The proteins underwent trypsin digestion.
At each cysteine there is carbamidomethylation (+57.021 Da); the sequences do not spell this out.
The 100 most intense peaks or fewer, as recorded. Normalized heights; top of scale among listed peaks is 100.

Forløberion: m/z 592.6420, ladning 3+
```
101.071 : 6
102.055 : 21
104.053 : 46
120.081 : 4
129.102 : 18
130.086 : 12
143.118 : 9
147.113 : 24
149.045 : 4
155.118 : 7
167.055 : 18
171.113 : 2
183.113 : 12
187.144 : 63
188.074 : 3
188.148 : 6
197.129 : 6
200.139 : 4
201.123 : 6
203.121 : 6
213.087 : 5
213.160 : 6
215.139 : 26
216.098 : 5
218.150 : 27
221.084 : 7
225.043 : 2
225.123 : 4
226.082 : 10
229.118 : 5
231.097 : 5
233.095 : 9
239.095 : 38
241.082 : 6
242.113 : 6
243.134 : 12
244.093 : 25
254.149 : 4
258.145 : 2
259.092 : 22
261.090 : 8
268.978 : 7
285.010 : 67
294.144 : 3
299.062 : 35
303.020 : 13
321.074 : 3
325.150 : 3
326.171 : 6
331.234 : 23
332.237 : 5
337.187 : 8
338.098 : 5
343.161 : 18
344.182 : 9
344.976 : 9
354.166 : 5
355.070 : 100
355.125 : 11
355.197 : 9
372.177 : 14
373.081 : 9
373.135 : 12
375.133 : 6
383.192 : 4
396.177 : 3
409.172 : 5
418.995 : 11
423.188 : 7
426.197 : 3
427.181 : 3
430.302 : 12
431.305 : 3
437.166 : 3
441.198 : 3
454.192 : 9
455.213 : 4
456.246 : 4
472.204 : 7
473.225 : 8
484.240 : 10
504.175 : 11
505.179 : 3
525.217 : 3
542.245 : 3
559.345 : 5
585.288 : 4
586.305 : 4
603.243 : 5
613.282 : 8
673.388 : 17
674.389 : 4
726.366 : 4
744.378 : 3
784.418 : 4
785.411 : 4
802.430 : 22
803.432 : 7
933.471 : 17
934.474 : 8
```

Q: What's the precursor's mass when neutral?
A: The neutral mass is 1774.904 Da, from (m/z − 1.00728) × 3.

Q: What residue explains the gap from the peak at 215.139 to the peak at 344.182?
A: Subtraction gives 129.043, which matches the residue mass of glutamate (E) (129.043).

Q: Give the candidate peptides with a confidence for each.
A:
- TLEELSAVMENEVLAK: secure

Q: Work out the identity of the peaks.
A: 147.11 y1; 218.15 y2; 331.23 y3; 430.30 y4; 559.35 y5; 673.39 y6; 802.43 y7; 933.47 y8; 215.14 b2; 344.18 b3; 473.23 b4; 586.31 b5; 744.38 b7; 129.10 y1-H2O; 130.09 y1-NH3; 200.14 y2-H2O; 201.12 y2-NH3; 784.42 y7-H2O; 785.41 y7-NH3; 197.13 b2-H2O; 326.17 b3-H2O; 455.21 b4-H2O; 726.37 b7-H2O; 187.14 a2; 258.15 int(SAV); 325.15 int(NEV-H2O); 343.16 int(NEV); 354.17 int(LEE-H2O); 355.13 int(ENE-H2O); 372.18 int(LEE); 373.14 int(ENE); 375.13 int(MEN); 456.25 int(NEVL); 472.20 int(ENEV); 504.18 int(MENE); 102.06 imm E; 104.05 imm M; 188.15 a2+i; 332.24 y3+i; 431.31 y4+i; 505.18 int(MENE)+i; 674.39 y6+i; 803.43 y7+i; 934.47 y8+i

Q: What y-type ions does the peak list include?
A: y1, y2, y3, y4, y5, y6, y7 and y8.

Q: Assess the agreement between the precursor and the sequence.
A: The calculated m/z equals 592.6414; accordingly, the error equals +1.1 ppm.